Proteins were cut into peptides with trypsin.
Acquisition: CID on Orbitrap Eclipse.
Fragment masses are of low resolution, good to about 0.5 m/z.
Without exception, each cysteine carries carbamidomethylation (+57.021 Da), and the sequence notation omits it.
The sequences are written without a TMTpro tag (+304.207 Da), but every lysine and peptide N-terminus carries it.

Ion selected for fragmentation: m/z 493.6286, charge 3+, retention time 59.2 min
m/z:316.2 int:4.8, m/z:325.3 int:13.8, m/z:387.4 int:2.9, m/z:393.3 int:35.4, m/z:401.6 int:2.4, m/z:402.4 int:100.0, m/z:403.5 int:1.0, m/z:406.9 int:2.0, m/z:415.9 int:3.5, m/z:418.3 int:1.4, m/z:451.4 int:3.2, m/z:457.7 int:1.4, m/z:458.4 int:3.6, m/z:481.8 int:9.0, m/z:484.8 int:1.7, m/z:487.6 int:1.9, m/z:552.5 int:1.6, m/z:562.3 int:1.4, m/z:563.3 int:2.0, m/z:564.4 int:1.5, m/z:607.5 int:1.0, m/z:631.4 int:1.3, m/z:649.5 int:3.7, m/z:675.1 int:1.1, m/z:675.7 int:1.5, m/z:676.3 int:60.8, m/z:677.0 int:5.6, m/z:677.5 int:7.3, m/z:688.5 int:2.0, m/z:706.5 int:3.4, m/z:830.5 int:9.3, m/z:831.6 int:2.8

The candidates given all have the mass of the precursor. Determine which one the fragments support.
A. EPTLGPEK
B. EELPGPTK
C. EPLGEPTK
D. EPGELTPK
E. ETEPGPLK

B: EELPGPTK. b and y ions matched: 2 for A, 10 for B, 6 for C, 4 for D and 2 for E.

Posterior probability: 0.99
Annotated peaks: [(325.3, "y3²⁺"), (387.4, "b4²⁺"), (393.3, "y5-H2O²⁺"), (402.4, "y5²⁺"), (406.9, "b5-H2O²⁺"), (415.9, "b5²⁺"), (451.4, "y1"), (649.5, "y3"), (676.3, "b3"), (688.5, "y4-H2O"), (706.5, "y4"), (830.5, "b5"), (831.6, "b5 M+1")]